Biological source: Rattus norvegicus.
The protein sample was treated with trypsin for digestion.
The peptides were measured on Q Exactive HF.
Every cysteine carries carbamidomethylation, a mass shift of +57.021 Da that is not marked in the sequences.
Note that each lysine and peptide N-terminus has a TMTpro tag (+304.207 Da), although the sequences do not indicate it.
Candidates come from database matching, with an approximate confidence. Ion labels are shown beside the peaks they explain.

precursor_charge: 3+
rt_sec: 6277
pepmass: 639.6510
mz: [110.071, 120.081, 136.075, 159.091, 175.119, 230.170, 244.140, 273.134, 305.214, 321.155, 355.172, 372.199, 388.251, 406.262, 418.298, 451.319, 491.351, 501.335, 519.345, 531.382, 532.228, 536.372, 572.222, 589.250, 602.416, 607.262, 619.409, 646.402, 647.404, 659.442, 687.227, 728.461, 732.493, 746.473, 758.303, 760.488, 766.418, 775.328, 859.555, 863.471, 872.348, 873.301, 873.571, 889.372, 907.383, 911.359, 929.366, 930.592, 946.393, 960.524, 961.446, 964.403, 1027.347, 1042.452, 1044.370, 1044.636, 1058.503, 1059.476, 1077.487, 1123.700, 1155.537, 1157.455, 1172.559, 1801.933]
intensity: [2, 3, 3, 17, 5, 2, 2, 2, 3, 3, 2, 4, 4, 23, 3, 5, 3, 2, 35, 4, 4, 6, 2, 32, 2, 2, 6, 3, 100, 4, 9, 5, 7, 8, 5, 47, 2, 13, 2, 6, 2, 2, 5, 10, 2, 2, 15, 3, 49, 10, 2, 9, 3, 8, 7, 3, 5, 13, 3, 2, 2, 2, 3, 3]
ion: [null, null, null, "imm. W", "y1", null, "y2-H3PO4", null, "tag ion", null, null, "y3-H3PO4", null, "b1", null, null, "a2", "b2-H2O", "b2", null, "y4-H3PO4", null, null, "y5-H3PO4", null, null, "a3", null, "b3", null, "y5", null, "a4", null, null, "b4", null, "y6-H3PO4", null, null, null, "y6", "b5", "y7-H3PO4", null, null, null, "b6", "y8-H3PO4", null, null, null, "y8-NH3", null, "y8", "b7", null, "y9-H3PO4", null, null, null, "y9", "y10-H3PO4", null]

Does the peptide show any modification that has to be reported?
Yes, this peptide has phosphorylation on S12.

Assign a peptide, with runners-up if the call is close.
TIQIIGNWGCQS(+79.97)R [99%]

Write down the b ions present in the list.
b1, b2, b3, b4, b5, b6 and b7.

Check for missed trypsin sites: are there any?
None.

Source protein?
Ras GTPase-activating protein 2 (Rasa2, Q63713), residues 543 to 555.

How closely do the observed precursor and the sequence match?
The expected m/z is 639.6506, making the error +0.6 ppm.